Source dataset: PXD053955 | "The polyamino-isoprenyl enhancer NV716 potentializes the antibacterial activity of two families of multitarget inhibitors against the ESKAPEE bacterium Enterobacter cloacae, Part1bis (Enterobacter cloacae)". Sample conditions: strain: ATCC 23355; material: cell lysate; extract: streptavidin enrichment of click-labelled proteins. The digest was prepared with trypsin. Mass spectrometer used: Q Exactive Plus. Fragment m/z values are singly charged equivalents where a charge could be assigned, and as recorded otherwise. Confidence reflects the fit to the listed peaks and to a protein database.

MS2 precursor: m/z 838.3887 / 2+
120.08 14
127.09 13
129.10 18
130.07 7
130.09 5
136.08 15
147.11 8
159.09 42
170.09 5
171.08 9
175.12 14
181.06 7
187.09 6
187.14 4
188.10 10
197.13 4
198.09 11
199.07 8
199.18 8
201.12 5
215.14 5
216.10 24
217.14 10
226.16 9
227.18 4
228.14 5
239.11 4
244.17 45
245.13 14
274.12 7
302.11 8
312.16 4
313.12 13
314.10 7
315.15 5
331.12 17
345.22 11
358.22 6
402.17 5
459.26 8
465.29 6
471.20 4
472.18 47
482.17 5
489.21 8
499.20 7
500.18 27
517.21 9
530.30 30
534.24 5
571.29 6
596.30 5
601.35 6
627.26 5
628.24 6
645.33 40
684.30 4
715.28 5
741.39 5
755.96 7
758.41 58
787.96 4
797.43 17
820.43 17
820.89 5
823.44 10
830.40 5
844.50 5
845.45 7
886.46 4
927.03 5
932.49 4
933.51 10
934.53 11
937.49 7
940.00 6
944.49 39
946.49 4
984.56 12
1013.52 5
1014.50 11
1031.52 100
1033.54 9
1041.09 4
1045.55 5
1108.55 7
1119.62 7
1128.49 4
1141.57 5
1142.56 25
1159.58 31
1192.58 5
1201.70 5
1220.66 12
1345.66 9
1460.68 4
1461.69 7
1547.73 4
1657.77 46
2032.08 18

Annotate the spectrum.
147.11 is y1 +K | 244.17 is y2 +P | 345.22 is y3 +T | 459.26 is y4 +N | 530.30 is y5 +A | 645.33 is y6 +D | 758.41 is y7 +L | 944.49 is y8 +W | 1031.52 is y9 +S | 1159.58 is y10 +Q | 1345.66 is y11 +W | 1460.68 is y12 +D | 1547.73 is y13 +S | 216.10 is b2 +QS | 331.12 is b3 +D | 517.21 is b4 +W | 129.10 is y1-H2O | 130.09 is y1-NH3 | 226.16 is y2-H2O | 741.39 is y7-NH3 | 1013.52 is y9-H2O | 1014.50 is y9-NH3 | 1141.57 is y10-H2O | 1142.56 is y10-NH3 | 571.29 is y10-H2O^2+ | 198.09 is b2-H2O | 199.07 is b2-NH3 | 313.12 is b3-H2O | 314.10 is b3-NH3 | 499.20 is b4-H2O | 500.18 is b4-NH3 | 627.26 is b5-H2O | 628.24 is b5-NH3 | 715.28 is b6-NH3 | 1128.49 is b9-H2O | 188.10 is a2 | 489.21 is a4 | 274.12 is internal-SW | 302.11 is internal-DW | 315.15 is internal-WQ | 159.09 is imm W | 1461.69 is y12 isotope

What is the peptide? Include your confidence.
* QSDWQSWLDANTPK - 99%

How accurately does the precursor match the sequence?
Calculated m/z 838.3892 implies an error of -0.6 ppm.

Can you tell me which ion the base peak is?
mz=1031.52; ion=y9; description=the last 9 residues (SWLDANTPK), charge 1+